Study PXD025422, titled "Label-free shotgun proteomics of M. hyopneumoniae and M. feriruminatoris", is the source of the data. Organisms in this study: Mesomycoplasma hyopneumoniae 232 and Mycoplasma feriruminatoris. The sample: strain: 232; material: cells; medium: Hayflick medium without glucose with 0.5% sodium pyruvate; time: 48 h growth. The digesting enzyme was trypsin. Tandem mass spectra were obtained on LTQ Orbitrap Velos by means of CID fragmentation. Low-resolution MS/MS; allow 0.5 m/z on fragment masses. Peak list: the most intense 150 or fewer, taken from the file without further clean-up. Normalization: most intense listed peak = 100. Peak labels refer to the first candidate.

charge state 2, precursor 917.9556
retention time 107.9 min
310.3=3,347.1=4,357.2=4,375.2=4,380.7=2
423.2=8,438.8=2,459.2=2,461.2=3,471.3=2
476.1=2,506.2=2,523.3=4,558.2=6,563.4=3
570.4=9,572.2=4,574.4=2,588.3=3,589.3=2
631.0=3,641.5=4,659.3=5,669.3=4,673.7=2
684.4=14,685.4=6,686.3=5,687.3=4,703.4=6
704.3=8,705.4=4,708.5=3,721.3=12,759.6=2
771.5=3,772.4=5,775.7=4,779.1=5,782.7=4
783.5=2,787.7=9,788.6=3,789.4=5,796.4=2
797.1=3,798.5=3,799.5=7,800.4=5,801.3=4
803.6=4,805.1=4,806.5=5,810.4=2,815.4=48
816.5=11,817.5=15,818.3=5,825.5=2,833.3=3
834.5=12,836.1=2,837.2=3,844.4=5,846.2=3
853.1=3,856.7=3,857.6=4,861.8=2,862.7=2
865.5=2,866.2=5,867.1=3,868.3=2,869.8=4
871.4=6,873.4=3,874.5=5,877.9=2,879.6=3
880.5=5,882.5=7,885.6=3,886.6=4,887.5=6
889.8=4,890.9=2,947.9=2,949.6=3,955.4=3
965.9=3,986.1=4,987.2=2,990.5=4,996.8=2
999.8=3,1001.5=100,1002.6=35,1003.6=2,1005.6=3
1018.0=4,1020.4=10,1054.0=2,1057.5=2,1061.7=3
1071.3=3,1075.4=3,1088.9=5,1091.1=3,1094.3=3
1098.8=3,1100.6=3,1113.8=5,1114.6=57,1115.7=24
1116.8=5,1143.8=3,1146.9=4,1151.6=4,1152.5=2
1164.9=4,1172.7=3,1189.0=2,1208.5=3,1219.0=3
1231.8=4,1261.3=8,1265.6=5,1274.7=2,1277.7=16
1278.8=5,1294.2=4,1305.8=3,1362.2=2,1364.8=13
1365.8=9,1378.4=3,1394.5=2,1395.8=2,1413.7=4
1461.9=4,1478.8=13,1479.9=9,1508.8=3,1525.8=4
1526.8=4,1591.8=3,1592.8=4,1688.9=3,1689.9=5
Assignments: 310.3 (y2+ +YK), 423.2 (y3+ +I), 570.4 (y4+ +F), 684.4 (y5+ +N), 815.4 (y6+ +M), 1001.5 (y8+ +SV), 1114.6 (y9+ +I), 1277.7 (y10+ +Y), 1364.8 (y11+ +S), 1478.8 (y12+ +N), 1591.8 (y13+ +L), 357.2 (b3+ +NEL), 471.3 (b4+ +N), 558.2 (b5+ +S), 721.3 (b6+ +Y), 834.5 (b7+ +I), 1020.4 (b9+ +SV), 1151.6 (b10+ +M), 1265.6 (b11+ +N), 1525.8 (b13+ +FI), 1688.9 (b14+ +Y), 787.7 (y13-H2O++), 704.3 (b6-NH3+), 817.5 (b7-NH3+), 1508.8 (b13-NH3+), 685.4 (y5+ M+1), 705.4 (b6-NH3+ M+1), 818.3 (b7-NH3+ M+1), 1002.6 (y8+ M+1), 1115.7 (y9+ M+1), 1152.5 (b10+ M+1), 1278.8 (y10+ M+1), 1365.8 (y11+ M+1), 1479.9 (y12+ M+1), 1526.8 (b13+ M+1)
Best candidate: NELNSYISVMNFIYK
Match confidence: high, 99%
Modifications: none
Molecular formula: C84H127N19O25S
Calculated mass: 1833.8971 Da
Error: -0.3 ppm
Intensity explained: 55%
Cleavages seen: 12 of 14
Measured neutral mass: 1833.897 Da
Order not fixed by the main ion series: N1-E2, S8-V9